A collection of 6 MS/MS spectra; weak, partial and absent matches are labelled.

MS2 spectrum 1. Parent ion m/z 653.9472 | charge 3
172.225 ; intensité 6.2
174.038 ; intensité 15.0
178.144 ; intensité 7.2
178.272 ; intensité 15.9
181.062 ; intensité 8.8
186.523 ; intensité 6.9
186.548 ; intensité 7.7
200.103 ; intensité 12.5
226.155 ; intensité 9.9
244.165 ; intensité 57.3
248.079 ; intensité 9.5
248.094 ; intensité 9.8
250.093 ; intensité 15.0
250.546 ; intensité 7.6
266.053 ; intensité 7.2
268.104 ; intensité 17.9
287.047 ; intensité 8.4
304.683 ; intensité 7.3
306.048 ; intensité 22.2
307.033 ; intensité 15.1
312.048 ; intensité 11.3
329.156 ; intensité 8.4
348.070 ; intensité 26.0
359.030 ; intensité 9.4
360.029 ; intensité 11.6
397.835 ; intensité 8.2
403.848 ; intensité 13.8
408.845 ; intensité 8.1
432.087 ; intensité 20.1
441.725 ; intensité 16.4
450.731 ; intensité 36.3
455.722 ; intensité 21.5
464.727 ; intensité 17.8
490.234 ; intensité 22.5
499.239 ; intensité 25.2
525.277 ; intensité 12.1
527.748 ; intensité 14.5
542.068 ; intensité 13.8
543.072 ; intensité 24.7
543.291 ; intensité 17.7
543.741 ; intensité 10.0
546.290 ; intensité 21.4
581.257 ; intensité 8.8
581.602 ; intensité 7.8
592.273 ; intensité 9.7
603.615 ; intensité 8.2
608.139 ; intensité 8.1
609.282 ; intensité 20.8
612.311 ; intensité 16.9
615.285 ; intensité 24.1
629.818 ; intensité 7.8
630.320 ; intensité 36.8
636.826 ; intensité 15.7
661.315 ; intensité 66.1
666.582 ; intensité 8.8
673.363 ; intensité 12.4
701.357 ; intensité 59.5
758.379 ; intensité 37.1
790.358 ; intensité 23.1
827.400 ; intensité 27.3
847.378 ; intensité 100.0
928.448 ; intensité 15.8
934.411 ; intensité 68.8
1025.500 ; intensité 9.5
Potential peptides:
#1 RGDITSAGS[+79.9663]TSGEDSSQPK, probability 0.90
#2 RGDITSAGST[+79.9663]SGEDSSQPK, probability 0.05
The doubt is over which residue is modified.
Bonds covered: 11 of 18
Marked peaks (first sequence): 226.16 = y2-H2O; 244.17 = y2; 329.16 = b3; 464.73 = b10-H3PO4 2+; 525.28 = b5-H2O; 543.29 = b5; 546.29 = y5; 581.26 = y12-H3PO4 2+; 612.31 = b6-H2O; 630.32 = b6; 661.32 = y6; 673.36 = a7; 701.36 = b7; 758.38 = b8; 790.36 = y7; 827.40 = b9-H3PO4; 847.38 = y8; 928.45 = b10-H3PO4; 934.41 = y9

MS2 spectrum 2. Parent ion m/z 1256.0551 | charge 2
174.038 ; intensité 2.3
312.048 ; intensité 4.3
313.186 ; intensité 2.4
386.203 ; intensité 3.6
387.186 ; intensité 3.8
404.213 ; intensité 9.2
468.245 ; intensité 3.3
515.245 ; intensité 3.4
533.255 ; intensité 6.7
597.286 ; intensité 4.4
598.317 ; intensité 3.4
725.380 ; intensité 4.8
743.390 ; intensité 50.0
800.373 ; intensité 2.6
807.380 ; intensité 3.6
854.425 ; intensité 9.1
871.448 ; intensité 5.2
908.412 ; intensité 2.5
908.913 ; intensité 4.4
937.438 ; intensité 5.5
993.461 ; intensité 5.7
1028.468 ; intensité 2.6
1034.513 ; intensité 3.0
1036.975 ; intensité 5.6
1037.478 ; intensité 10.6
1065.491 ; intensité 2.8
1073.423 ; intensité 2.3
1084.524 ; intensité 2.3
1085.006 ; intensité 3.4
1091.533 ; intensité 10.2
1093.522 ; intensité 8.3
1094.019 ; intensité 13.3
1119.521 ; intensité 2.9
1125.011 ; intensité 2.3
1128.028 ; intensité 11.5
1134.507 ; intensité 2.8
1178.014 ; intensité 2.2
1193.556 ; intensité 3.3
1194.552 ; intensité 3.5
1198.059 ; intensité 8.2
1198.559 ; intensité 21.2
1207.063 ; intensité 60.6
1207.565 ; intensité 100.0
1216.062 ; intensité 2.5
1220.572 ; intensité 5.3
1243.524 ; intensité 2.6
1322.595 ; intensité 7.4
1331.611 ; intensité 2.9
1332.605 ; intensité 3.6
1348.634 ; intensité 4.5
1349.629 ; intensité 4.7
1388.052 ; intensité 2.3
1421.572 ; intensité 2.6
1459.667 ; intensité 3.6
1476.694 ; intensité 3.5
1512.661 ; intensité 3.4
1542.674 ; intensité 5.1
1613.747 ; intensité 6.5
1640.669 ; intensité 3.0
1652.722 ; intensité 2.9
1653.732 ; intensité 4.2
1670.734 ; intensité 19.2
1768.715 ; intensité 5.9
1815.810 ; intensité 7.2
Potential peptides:
#1 SAS[+79.9663]ISGISDHQQEGYQPLEQEK, probability 0.75
#2 S[+79.9663]ASISGISDHQQEGYQPLEQEK, probability 0.15
The doubt is over which residue is modified.
Marked peaks (first sequence): 386.20 = y3-H2O; 387.19 = y3-NH3; 404.21 = y3; 468.25 = internal-QPLE; 515.25 = y4-H2O; 533.26 = y4; 597.29 = internal-PLEQE; 598.32 = b7-H3PO4; 725.38 = y6-H2O; 743.39 = y6; 800.37 = b9-H3PO4; 807.38 = y13 2+; 854.43 = y7-NH3; 871.45 = y7; 908.41 = y15 2+; 908.91 = y15 2+ 13C; 937.44 = b10-H3PO4; 993.46 = y17 2+; 1028.47 = y18-NH3 2+; 1034.51 = y8; 1036.98 = y18 2+; 1037.48 = y18 2+ 13C; 1065.49 = b11-H3PO4; 1085.01 = y19-NH3 2+; 1091.53 = y9; 1093.52 = y19 2+; 1094.02 = y19 2+ 13C; 1128.03 = y20-H3PO4 2+; 1193.56 = b12-H3PO4; 1194.55 = b12-H3PO4 13C; 1207.06 = p-H3PO4 2+; 1207.57 = p-H3PO4 2+ 13C; 1220.57 = y10; 1322.60 = b13-H3PO4; 1331.61 = y11-NH3; 1332.61 = y11-NH3 13C; 1348.63 = y11; 1349.63 = y11 13C; 1459.67 = y12-NH3; 1476.69 = y12; 1542.67 = b15-H3PO4; 1613.75 = y13; 1640.67 = b15; 1670.73 = b16-H3PO4; 1768.72 = b16; 1815.81 = y15

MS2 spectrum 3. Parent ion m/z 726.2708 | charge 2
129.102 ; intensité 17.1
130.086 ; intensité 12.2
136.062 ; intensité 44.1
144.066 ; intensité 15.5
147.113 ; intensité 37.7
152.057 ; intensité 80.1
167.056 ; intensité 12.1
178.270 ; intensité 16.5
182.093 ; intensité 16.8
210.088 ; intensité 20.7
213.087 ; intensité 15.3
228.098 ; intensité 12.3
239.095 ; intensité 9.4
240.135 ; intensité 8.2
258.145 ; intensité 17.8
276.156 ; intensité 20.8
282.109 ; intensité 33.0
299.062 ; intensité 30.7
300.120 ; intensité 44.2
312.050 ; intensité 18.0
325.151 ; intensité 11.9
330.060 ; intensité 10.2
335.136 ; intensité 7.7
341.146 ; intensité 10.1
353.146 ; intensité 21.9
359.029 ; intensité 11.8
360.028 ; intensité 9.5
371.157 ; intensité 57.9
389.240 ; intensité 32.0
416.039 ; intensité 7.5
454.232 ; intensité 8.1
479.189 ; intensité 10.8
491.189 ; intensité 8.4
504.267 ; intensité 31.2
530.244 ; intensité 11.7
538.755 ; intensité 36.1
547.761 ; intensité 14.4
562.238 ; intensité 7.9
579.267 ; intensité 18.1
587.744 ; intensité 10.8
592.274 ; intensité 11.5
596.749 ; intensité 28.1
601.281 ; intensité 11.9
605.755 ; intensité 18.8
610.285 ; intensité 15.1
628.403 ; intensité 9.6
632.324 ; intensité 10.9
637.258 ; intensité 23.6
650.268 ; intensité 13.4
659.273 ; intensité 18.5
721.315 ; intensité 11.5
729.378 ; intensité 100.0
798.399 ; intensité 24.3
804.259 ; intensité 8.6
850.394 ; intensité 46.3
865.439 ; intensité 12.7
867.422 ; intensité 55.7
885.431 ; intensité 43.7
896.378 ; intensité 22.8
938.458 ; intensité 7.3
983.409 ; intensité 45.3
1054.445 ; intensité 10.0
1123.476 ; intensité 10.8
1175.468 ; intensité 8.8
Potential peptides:
#1 [+42.0106]-TSS[+79.9663]ASS[+79.9663]PQDLEK, probability 0.60
#2 [+42.0106]-TS[+79.9663]SASS[+79.9663]PQDLEK, probability 0.35
The doubt is over which residue is modified.
Marked peaks (first sequence): 129.10 = y1-H2O; 130.09 = y1-NH3; 144.07 = b1; 147.11 = y1; 213.09 = b2-H2O; 258.15 = y2-H2O; 276.16 = y2; 300.12 = b3-H3PO4; 341.15 = internal-PQD; 371.16 = b4-H3PO4; 389.24 = y3; 454.23 = internal-PQDL; 504.27 = y4; 562.24 = y10-H3PO4 2+; 605.76 = y11-H3PO4 2+; 632.32 = y5; 729.38 = y6; 798.40 = y7-H3PO4; 885.43 = y8-H3PO4; 896.38 = y7; 983.41 = y8; 1054.45 = y9; 1123.48 = y10-H3PO4

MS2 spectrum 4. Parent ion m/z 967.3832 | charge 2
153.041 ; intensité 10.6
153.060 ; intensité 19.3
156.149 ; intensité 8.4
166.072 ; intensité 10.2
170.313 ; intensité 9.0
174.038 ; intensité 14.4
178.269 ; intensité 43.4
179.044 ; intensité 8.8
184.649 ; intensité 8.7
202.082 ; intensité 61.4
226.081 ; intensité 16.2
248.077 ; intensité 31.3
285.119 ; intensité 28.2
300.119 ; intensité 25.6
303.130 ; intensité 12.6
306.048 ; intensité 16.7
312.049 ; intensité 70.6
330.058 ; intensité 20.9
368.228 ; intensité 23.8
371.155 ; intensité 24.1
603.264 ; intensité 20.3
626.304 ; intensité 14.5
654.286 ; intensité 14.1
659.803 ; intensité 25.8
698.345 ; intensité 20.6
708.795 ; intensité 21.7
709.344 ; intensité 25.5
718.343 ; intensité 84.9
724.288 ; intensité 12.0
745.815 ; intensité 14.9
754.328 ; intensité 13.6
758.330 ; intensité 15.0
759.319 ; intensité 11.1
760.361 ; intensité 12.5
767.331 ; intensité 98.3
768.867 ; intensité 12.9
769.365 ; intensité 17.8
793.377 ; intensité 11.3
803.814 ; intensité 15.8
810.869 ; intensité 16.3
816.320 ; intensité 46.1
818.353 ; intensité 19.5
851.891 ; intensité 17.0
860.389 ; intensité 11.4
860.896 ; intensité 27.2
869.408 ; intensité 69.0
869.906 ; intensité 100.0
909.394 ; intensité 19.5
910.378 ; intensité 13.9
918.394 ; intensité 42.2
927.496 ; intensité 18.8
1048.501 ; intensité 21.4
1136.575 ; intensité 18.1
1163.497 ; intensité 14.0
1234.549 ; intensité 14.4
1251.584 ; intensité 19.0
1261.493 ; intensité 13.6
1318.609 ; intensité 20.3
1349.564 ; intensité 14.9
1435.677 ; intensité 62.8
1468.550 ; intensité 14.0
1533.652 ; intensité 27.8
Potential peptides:
#1 NSTPSDAS[+79.9663]S[+79.9663]TKNTDHIV, probability 0.70
#2 NSTPSDASS[+79.9663]T[+79.9663]KNTDHIV, probability 0.15
#3 NSTPSDAS[+79.9663]ST[+79.9663]KNTDHIV, probability 0.05
The doubt is over which residue is modified.
Marked peaks (first sequence): 202.08 = b2; 285.12 = b3-H2O; 300.12 = internal-PSD; 303.13 = b3; 368.23 = y3; 371.16 = internal-PSDA; 698.35 = y6; 724.29 = y12 2+; 767.33 = y14-H3PO4 2+; 816.32 = y14 2+; 910.38 = y16 2+; 918.39 = p-H3PO4 2+; 927.50 = y8; 1163.50 = y10-H3PO4; 1234.55 = y11-H3PO4; 1261.49 = y10; 1349.56 = y12-H3PO4; 1468.55 = b14-H3PO4; 1533.65 = y14-H3PO4

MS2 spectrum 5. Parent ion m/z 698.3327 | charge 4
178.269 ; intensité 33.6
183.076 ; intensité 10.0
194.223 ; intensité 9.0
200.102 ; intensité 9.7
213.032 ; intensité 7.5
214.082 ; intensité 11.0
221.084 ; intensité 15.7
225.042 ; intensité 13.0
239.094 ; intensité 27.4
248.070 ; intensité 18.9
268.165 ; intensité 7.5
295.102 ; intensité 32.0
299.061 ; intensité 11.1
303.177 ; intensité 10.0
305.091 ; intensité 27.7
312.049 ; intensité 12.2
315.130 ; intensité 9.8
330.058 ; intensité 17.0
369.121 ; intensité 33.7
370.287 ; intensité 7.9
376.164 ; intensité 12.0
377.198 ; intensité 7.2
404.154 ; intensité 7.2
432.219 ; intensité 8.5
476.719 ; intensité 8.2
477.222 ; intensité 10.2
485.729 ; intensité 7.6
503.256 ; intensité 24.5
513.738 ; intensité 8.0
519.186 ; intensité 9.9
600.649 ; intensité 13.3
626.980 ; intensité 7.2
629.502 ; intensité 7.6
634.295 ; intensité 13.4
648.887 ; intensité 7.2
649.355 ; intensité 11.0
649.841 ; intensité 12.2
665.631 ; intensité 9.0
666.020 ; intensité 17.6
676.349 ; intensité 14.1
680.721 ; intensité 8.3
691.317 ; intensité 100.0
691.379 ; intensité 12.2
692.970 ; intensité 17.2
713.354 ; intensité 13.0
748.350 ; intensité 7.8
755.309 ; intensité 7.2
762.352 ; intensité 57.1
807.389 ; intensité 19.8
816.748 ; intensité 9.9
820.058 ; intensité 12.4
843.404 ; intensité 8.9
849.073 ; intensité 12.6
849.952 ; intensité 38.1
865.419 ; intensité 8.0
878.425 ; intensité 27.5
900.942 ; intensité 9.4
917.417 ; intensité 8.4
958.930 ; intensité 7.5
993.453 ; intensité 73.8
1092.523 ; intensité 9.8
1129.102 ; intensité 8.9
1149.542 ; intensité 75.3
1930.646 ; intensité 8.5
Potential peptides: unknown

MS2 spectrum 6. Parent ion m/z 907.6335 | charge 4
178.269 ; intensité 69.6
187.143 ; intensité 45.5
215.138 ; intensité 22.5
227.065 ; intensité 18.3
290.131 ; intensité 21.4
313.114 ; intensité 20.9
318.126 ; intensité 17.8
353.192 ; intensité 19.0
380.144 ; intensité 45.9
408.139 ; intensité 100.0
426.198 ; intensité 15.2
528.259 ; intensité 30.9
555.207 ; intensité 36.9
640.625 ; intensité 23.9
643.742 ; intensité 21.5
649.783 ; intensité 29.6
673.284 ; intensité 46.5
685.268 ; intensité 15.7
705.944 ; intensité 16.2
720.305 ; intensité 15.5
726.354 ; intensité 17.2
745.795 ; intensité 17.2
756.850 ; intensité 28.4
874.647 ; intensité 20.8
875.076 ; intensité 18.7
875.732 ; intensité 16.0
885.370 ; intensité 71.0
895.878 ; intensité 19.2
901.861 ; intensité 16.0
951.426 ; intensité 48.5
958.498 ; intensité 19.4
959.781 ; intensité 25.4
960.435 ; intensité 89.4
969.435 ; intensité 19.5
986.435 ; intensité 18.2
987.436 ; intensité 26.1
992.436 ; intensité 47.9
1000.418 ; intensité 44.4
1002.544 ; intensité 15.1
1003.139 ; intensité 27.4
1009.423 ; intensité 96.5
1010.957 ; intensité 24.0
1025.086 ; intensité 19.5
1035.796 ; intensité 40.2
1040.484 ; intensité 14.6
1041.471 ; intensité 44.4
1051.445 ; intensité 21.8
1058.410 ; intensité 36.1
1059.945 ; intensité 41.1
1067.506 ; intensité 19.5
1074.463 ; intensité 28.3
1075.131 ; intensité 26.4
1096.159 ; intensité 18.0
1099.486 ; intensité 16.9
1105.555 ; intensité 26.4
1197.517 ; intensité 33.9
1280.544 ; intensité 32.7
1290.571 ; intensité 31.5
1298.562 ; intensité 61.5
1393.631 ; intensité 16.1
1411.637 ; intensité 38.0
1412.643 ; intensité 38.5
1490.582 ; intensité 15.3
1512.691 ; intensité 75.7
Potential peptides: no confident match

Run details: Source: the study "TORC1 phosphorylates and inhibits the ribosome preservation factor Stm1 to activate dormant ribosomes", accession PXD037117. Species listed for the study: Saccharomyces cerevisiae and Homo sapiens. Spectrometer: Orbitrap Fusion Lumos.